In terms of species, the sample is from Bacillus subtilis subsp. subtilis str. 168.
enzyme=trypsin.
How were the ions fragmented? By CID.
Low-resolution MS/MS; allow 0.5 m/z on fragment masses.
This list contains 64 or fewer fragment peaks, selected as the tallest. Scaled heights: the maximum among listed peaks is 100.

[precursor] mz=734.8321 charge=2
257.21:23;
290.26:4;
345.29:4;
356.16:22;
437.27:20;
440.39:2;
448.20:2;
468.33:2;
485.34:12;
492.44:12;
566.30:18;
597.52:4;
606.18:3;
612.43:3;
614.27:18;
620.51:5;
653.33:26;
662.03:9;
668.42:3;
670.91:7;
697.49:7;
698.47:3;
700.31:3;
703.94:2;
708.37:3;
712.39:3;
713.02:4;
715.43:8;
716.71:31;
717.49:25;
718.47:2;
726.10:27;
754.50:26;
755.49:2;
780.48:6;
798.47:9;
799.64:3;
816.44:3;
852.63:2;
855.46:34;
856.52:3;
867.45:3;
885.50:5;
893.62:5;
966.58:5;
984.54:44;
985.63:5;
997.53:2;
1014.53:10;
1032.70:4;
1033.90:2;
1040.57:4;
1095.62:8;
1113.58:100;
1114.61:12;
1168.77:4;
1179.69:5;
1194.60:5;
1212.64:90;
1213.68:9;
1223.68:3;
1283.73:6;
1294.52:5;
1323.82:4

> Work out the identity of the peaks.
* 290.26 = y2
* 437.27 = y3
* 566.30 = y4
* 653.33 = y5
* 754.50 = y6
* 855.46 = y7
* 984.54 = y8
* 1113.58 = y9
* 1212.64 = y10
* 670.91 = y11 2+
* 257.21 = b2
* 356.16 = b3
* 485.34 = b4
* 614.27 = b5
* 715.43 = b6
* 816.44 = b7
* 1179.69 = b10
* 1294.52 = b11
* 966.58 = y8-H2O
* 1095.62 = y9-H2O
* 1194.60 = y10-H2O
* 662.03 = y11-H2O 2+
* 468.33 = b4-NH3
* 697.49 = b6-H2O
* 798.47 = b7-H2O
* 885.50 = b8-H2O
* 1014.53 = b9-H2O
* 726.10 = precursor-H2O 2+
* 755.49 = y6 13C
* 799.64 = b7-H2O 13C
* 856.52 = y7 13C
* 985.63 = y8 13C
* 1114.61 = y9 13C
* 1213.68 = y10 13C

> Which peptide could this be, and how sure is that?
[Carbamidomethyl]-AQVEETTSEFDR
Match confidence: very likely